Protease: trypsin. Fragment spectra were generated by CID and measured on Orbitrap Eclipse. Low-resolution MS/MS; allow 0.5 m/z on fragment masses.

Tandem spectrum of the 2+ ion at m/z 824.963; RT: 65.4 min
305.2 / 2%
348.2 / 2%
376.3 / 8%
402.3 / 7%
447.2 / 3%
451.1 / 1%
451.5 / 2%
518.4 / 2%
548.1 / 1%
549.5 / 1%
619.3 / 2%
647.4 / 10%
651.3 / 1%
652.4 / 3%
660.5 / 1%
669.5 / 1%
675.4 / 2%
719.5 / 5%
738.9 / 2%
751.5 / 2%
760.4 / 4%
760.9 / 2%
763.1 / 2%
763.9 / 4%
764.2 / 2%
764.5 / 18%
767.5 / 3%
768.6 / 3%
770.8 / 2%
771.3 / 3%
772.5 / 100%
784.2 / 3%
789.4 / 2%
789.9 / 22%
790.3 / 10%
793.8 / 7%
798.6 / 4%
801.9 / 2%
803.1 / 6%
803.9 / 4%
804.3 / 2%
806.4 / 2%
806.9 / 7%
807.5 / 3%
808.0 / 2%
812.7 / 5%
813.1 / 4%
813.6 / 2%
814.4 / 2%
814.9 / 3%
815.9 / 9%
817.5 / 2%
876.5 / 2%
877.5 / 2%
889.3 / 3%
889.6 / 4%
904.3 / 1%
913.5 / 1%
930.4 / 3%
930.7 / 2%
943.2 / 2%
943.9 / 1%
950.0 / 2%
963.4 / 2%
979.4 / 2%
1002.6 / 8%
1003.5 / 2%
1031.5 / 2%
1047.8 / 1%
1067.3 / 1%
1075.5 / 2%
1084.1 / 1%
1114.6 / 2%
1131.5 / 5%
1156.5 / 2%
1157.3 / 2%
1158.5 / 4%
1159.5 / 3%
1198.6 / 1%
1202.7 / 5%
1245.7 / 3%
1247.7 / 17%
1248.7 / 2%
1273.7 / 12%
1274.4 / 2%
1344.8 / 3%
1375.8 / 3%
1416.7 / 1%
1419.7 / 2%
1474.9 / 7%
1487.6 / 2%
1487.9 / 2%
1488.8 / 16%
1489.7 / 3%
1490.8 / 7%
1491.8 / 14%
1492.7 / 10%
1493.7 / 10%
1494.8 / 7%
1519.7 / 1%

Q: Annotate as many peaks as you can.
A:
y3 +QVR	402.3
y8	889.6
y9 +L	1002.6
y11 +AE	1202.7
y12 +A	1273.7
b1 +(+304.21)-A	376.3
b2 +A	447.2
b3 +A	518.4
b4 +E	647.4
b5 +L	760.4
b6 +G	817.5
b10	1247.7
b11 +Q	1375.8
b12 +V	1474.9
y7-H2O	814.4
prec-H2O^2	815.9
y9+i	1003.5
b10+i	1248.7

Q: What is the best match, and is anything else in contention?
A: (+304.21)-AAAELGLTTDQVR
Conf.: 99%

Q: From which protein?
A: Uncharacterized protein (KY5_1761c, A0A291Q4Z7), residues 111 to 123.

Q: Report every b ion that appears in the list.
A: b1, b2, b3, b4, b5, b6, b10, b11 and b12.